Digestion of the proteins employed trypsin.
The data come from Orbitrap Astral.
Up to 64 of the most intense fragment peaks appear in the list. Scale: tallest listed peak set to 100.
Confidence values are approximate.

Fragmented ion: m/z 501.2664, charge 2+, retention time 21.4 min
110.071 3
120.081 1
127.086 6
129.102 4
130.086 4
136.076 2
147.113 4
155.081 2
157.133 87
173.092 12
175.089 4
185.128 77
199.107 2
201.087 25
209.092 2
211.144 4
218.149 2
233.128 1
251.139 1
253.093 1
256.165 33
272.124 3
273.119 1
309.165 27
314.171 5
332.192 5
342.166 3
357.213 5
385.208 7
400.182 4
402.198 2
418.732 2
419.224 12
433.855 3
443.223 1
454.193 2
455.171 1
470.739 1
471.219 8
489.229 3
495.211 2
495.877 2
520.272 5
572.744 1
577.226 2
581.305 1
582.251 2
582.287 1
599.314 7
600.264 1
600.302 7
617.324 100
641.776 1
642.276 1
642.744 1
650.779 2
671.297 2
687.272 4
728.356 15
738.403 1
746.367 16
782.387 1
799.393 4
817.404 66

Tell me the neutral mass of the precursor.
Multiplying (m/z − 1.00728) by 2 gives a neutral mass of 1000.518 Da.

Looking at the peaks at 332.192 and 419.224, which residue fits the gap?
Here the gap is 87.032, a match for serine (S) with its residue mass of 87.032.

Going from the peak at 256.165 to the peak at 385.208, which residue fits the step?
The step is 129.043; glutamate (E) has residue mass 129.043 and matches it.

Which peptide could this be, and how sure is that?
ALAEPTSNAK (99%)

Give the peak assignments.
  129.102 y1-H2O
  130.086 y1-NH3
  147.113 y1
  157.133 a2
  173.092 internal AE-CO
  185.128 b2
  199.107 internal PT
  201.087 internal AE
  218.149 y2
  256.165 b3
  273.119 internal SNA
  309.165 y6++
  314.171 internal LAE
  332.192 y3
  357.213 a4
  385.208 b4
  400.182 internal PTSN
  402.198 y4-NH3
  419.224 y4
  471.219 internal PTSNA
  520.272 y5
  599.314 y6-H2O
  600.302 y6-NH3
  617.324 y6
  728.356 y7-H2O
  746.367 y7
  799.393 y8-H2O
  817.404 y8

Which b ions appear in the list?
b2, b3 and b4.